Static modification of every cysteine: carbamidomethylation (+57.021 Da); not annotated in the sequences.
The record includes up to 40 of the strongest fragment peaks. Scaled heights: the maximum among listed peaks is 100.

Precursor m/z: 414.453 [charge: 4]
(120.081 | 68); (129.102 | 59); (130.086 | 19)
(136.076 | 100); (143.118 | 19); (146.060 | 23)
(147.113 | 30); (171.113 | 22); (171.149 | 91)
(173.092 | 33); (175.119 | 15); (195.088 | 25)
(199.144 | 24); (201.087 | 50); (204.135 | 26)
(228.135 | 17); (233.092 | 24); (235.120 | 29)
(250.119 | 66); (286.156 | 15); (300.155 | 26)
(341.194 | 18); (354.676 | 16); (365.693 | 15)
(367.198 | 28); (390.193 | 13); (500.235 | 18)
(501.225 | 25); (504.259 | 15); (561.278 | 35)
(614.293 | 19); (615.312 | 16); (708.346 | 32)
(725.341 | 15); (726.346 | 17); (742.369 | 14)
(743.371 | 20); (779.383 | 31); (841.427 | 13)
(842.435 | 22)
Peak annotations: 136.076 Y immonium; 120.081 F immonium; 250.119 a2; 129.102 y1-H2O; 561.278 y5; 708.346 y6; 779.383 y7; 147.113 y1; 235.120 int. PH; 367.198 y3; 204.135 y2; 195.088 int. HG; 171.113 int. AV; 143.118 int. AV-CO; 130.086 y1-NH3; 500.235 int. PHHGA; 228.135 int. GAV; 354.676 y6++; 504.259 y4; 390.193 y7++
Match: NYPHHGAVAFGHYGK - 99%
Modified residues: none
Chemical formula: C77H103N23O19
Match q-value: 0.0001

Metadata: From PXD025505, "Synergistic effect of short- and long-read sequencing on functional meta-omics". Digestion of the proteins employed trypsin. Instrument: Q Exactive HF.